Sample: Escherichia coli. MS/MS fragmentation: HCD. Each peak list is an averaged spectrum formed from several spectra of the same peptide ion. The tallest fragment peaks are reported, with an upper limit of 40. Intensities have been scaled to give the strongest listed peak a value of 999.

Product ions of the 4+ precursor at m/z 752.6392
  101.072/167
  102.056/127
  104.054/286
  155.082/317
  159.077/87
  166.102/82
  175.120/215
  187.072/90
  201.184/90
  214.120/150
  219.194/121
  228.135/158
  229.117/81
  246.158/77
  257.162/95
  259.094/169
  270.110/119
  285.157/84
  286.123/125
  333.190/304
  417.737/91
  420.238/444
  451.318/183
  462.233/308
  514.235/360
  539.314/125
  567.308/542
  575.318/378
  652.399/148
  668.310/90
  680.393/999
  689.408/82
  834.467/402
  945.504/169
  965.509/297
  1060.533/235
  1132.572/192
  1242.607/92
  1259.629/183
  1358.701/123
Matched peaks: y1 +R at 175.120 | y2 +A at 246.158 | y3 +S at 333.190 | y4 +E at 462.233 | y5 +L at 575.318 | y8 +EQL at 945.504 | y9 +D at 1060.533 | y11 +QA at 1259.629 | y12 +V at 1358.701 | b1 +(itraq8)-D at 420.238 | b2 +F at 567.308 | b3 +L at 680.393 | b5 +PG at 834.467 | b6 +M at 965.509 | y11-NH3 at 1242.607 | a2 at 539.314 | a3 at 652.399 | internal PG at 155.082 | internal SA at 159.077 | internal DA at 187.072 | internal GGV at 214.120 | internal VQ at 228.135 | internal LD at 229.117 | internal AGGV at 285.157 | internal PGM at 286.123 | internal PGMLD at 514.235 | imm. Q at 101.072 | imm. E at 102.056 | imm. M at 104.054
Top candidate: (itraq8)-DFLPGMLDATAGGVVQADEQLLESAR 0.99
Intensity explained: 84% | Backbone bonds with an ion: 14 of 25 | Source protein: Uncharacterized Nudix hydrolase YfcD (yfcD, P65556) | Protein's organism: Escherichia coli